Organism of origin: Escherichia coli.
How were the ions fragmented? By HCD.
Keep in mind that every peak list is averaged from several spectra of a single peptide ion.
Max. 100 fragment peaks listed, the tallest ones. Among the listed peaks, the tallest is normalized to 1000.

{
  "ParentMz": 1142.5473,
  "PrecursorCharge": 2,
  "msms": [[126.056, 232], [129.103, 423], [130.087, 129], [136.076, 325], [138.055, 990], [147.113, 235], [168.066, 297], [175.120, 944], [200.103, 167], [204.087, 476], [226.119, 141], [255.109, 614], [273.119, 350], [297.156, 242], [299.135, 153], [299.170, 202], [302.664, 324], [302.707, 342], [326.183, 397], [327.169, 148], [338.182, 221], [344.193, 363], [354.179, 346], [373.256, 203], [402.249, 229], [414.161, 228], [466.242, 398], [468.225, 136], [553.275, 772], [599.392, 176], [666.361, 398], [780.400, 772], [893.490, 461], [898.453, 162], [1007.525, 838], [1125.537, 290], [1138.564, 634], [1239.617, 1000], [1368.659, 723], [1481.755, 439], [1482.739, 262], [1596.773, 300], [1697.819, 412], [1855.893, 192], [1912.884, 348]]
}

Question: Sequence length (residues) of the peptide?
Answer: Residue count: 23.

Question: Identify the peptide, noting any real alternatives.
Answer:
  AGGSVGGTTDLETMNLNLSGAYR: 99%

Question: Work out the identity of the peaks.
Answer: 175.120 is y1 | 338.182 is y2 | 466.242 is y4 | 553.275 is y5 | 666.361 is y6 | 780.400 is y7 | 893.490 is y8 | 1007.525 is y9 | 1138.564 is y10 | 1239.617 is y11 | 1368.659 is y12 | 1481.755 is y13 | 1596.773 is y14 | 1697.819 is y15 | 1855.893 is y17 | 273.119 is b4 | 255.109 is b4-H2O | 354.179 is b5-H2O | 468.225 is b7-H2O | 136.076 is Y immonium | 1482.739 is y13+i

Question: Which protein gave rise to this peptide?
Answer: Long-chain fatty acid transport protein (fadL, P10384), residues 138 to 160.

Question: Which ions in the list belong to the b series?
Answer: b4.

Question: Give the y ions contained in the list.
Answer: y1, y2, y4, y5, y6, y7, y8, y9, y10, y11, y12, y13, y14, y15 and y17.